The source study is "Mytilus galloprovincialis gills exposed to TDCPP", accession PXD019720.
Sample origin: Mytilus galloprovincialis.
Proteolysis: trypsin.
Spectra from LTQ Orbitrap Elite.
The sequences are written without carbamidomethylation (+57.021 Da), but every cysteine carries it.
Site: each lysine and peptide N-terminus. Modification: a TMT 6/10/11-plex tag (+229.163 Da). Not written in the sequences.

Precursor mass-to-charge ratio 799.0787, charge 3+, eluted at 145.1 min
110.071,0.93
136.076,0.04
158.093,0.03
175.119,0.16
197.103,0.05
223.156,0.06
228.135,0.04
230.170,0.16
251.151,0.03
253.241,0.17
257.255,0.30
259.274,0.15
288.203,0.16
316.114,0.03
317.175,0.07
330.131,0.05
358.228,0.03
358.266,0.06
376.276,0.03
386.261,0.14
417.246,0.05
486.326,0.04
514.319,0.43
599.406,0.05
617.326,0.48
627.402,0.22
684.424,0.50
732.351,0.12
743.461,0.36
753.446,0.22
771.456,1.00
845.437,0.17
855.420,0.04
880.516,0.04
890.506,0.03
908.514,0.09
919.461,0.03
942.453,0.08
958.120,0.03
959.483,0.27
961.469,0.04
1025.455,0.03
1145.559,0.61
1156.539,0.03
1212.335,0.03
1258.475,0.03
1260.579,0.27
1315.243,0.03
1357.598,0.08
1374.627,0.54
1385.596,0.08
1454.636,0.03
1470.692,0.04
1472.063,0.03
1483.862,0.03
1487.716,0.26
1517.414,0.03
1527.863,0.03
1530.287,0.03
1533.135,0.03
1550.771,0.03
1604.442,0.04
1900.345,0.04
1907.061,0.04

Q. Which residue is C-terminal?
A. Arginine (R)

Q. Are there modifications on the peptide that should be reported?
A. No reportable modification.

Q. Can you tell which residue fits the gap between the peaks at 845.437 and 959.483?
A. The step is 114.046; asparagine (N) has residue mass 114.043 and matches it.

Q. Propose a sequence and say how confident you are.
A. GVQIGSHINDWNLDAEELR - almost certain, 99%

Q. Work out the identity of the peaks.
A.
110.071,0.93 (immonium H)
136.076,0.04 (?)
158.093,0.03 (y1-NH3)
175.119,0.16 (y1)
197.103,0.05 (?)
223.156,0.06 (int(HI-CO))
228.135,0.04 (int(VQ))
230.170,0.16 (cleaved tag)
251.151,0.03 (int(HI))
253.241,0.17 (?)
257.255,0.30 (?)
259.274,0.15 (?)
288.203,0.16 (y2)
316.114,0.03 (int(DAE))
317.175,0.07 (?)
330.131,0.05 (int(AEE))
358.228,0.03 (?)
358.266,0.06 (a2)
376.276,0.03 (?)
386.261,0.14 (b2)
417.246,0.05 (y3)
486.326,0.04 (a3)
514.319,0.43 (b3)
599.406,0.05 (a4)
617.326,0.48 (y5)
627.402,0.22 (b4)
684.424,0.50 (b5)
732.351,0.12 (y6)
743.461,0.36 (a6)
753.446,0.22 (b6-H2O)
771.456,1.00 (b6)
845.437,0.17 (y7)
855.420,0.04 (?)
880.516,0.04 (a7)
890.506,0.03 (b7-H2O)
908.514,0.09 (b7)
919.461,0.03 (?)
942.453,0.08 (y8-NH3)
958.120,0.03 (?)
959.483,0.27 (y8)
961.469,0.04 (?)
1025.455,0.03 (?)
1145.559,0.61 (y9)
1156.539,0.03 (?)
1212.335,0.03 (?)
1258.475,0.03 (?)
1260.579,0.27 (y10)
1315.243,0.03 (?)
1357.598,0.08 (y11-NH3)
1374.627,0.54 (y11)
1385.596,0.08 (?)
1454.636,0.03 (?)
1470.692,0.04 (y12-NH3)
1472.063,0.03 (?)
1483.862,0.03 (?)
1487.716,0.26 (y12)
1517.414,0.03 (?)
1527.863,0.03 (?)
1530.287,0.03 (?)
1533.135,0.03 (?)
1550.771,0.03 (?)
1604.442,0.04 (?)
1900.345,0.04 (?)
1907.061,0.04 (?)